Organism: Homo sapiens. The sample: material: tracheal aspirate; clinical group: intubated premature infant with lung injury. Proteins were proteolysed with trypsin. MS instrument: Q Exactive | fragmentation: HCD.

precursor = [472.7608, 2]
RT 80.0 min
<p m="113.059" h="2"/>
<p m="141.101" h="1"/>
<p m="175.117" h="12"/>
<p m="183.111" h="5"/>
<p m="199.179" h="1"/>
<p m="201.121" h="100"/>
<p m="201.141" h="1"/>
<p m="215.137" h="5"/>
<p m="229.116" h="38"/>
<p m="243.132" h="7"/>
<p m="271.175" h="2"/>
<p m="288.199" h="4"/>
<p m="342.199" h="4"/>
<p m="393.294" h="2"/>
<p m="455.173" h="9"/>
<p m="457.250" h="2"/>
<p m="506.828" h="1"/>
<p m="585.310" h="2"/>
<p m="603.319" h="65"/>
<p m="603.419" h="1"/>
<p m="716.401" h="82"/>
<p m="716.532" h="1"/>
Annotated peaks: {"y_1+": 175.117, "a_2+": 201.121, "internal LE-CO": 215.137, "b_2+": 229.116, "internal LE": 243.132, "y_2-NH3+": 271.175, "y_2+": 288.199, "b_3+": 342.199, "y_3-NH3+": 457.250, "y_4-H2O+": 585.310, "y_4+": 603.319, "y_5+": 716.401}
Candidate peptides:
1. DLLEWIR, 95%
PTMs: none | Molecular formula: C44H69N11O12 | Cleavages seen: 4 of 6 | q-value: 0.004 | Termini: one end was not made by the enzyme